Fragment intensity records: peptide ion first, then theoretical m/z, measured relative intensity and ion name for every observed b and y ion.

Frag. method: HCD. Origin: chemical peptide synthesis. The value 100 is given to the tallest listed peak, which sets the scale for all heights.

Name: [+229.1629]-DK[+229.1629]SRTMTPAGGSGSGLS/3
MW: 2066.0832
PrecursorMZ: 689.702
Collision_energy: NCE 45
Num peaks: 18
106.050 34 y1
219.134 25 y2
345.197 100 b1
351.731 5 b2 2+
395.247 5 b3 2+
473.298 27 b4 2+
523.822 10 b5 2+
589.342 21 b6 2+
639.866 45 b7 2+
688.392 27 b8 2+
723.911 44 b9 2+
752.421 49 b10 2+
780.932 83 b11 2+
789.487 8 b3
824.448 32 b12 2+
852.959 47 b13 2+
896.475 22 b14 2+
924.986 22 b15 2+

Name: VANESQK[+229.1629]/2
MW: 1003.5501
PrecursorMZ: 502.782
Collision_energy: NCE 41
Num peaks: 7
171.113 29 b2
285.156 8 b3
376.276 75 y1
504.334 38 y2
591.366 100 y3
720.409 22 y4
834.452 5 y5

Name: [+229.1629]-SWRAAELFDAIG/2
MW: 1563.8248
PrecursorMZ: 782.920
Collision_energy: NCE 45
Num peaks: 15
189.123 13 y2
317.202 24 b1
465.753 81 b6 2+
503.282 16 b2
522.295 23 b7 2+
595.830 18 b8 2+
653.343 100 b9 2+
659.383 9 b3
688.862 1 b10 2+
730.420 3 b4
801.457 4 b5
930.500 25 b6
1043.583 7 b7
1190.652 3 b8
1305.679 22 b9

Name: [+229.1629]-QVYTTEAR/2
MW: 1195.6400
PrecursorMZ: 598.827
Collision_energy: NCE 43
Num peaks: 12
175.119 88 y1
246.156 100 y2
358.229 65 b1
375.199 6 y3
457.297 50 b2
577.294 16 y5
620.361 34 b3
721.408 23 b4
740.357 21 y6
822.456 14 b5
839.426 22 y7
951.498 16 b6

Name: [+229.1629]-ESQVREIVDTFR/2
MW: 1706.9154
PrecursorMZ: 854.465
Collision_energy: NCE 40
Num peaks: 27
175.119 63 y1
322.187 11 y2
359.213 20 b1
423.235 100 y3
446.245 9 b2
479.761 6 b6 2+
536.303 4 b7 2+
538.262 5 y4
574.303 27 b3
585.838 4 b8 2+
631.846 1 y10 2+
637.330 4 y5
643.351 36 b9 2+
673.372 16 b4
675.362 15 y11 2+
693.875 4 b10 2+
750.414 9 y6
767.409 5 b11 2+
829.473 5 b5
879.457 9 y7
958.516 6 b6
1071.600 3 b7
1170.668 4 b8
1285.695 41 b9
1349.717 1 y11
1386.743 1 b10
1533.811 7 b11

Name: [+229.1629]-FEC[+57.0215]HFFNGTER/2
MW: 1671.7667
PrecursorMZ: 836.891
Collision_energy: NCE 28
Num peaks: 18
175.119 100 y1
304.162 16 y2
377.239 60 b1
462.231 24 y4
475.723 23 b5 2+
506.281 88 b2
576.274 22 y5
606.279 30 b7 2+
666.312 42 b3
723.342 26 y6
803.371 72 b4
870.410 46 y7
950.439 63 b5
1007.469 42 y8
1097.508 24 b6
1167.500 78 y9
1296.543 58 y10
1498.662 43 b10

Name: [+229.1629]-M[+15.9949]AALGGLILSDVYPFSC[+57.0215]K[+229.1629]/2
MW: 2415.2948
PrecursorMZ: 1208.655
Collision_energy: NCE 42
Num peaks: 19
376.276 51 y1
377.206 30 b1
448.243 20 b2
519.280 28 b3
536.306 43 y2
623.338 60 y3
632.364 8 b4
689.385 4 b5
746.407 13 b6
770.407 10 y4
859.491 13 b7
867.460 100 y5
972.575 4 b8
1030.523 19 y6
1129.591 7 y7
1244.618 3 y8
1287.718 1 b11
1331.650 3 y9
1444.734 2 y10